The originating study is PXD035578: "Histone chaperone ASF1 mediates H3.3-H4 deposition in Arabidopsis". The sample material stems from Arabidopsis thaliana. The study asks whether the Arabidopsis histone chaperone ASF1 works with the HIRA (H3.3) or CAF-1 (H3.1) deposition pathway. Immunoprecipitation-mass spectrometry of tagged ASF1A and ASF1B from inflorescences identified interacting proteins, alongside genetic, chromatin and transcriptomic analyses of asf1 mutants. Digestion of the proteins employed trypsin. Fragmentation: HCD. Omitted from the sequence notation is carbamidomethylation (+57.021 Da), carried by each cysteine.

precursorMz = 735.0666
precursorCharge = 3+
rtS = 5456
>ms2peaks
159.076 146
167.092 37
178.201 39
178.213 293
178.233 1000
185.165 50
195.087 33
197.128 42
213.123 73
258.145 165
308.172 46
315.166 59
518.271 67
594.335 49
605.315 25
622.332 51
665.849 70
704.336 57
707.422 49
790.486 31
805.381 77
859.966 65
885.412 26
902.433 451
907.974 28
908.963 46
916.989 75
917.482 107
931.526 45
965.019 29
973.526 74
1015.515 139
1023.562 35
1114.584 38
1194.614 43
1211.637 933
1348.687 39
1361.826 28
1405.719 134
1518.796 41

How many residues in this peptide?
Length: 22 residues.

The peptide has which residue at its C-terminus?
R = arginine.

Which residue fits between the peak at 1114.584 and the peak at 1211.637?
The spacing comes out at 97.053. That corresponds to proline (P), residue mass 97.053.

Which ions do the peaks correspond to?
1211.637 is y12+, 902.433 is y9+, 258.145 is b3+, 159.076 is b2+, 1015.515 is y10+, 1405.719 is y14+, 805.381 is y8+, 916.989 is y18++, 973.526 is y19++, 665.849 is y13-H2O++, 518.271 is y5+, 859.966 is y17++, 315.166 is LNS internal, 704.336 is y7+, 308.172 is IGH internal, 1194.614 is y12-NH3+, 197.128 is PV internal, 1518.796 is y15+, 1348.687 is y13+, 1114.584 is y11+, 167.092 is GH-CO internal, 195.087 is GH internal, 965.019 is y19-NH3++, 907.974 is y18-H2O++, 885.412 is y9-NH3+

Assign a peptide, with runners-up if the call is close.
SAVLNSLIGHPVLPTGENGATR
Probability: 0.99
Other candidates: none

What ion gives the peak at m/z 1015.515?
The peak at m/z 1015.515 is the ion y10+, which here means the last 10 residues (LPTGENGATR), charge 1+.

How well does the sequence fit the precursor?
Referenced to the computed m/z of 735.0658, the error is +1.0 ppm.

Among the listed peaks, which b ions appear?
b2 and b3.

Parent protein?
Dynamin-2A (DRP2A, Q9SE83), residues 52 to 73 (shared; other genes: 7).